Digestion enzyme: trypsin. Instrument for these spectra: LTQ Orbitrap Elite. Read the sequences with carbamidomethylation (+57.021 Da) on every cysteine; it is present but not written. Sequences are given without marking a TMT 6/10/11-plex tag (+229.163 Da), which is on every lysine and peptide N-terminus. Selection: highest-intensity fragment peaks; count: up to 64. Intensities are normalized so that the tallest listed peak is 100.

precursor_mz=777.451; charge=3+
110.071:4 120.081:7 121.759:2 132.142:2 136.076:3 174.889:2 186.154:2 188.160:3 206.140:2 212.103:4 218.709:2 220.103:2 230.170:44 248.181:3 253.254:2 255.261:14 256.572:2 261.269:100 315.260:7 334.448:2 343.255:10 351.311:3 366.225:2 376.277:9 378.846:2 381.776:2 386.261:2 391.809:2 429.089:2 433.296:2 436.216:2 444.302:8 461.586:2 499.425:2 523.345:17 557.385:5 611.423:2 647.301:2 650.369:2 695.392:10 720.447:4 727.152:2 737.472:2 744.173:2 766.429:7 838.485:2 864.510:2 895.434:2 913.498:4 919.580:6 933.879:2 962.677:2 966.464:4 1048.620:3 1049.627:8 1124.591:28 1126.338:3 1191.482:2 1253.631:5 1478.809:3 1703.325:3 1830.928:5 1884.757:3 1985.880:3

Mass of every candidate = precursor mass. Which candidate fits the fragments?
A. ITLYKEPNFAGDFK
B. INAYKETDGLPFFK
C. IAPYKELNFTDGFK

Candidate A. Matching b and y ions: 11 for A, 3 for B and 4 for C.

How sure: secure, 99%
Explained peaks:
120.081 → F immonium
136.076 → Y immonium
230.170 → intact tag
315.260 → a1
343.255 → b1
376.277 → y1
444.302 → b2
523.345 → y2
557.385 → b3
650.369 → int(YKE)
695.392 → y4
720.447 → b4
766.429 → y5
838.485 → b11-NH3^2
913.498 → y6
1124.591 → y8
1253.631 → y9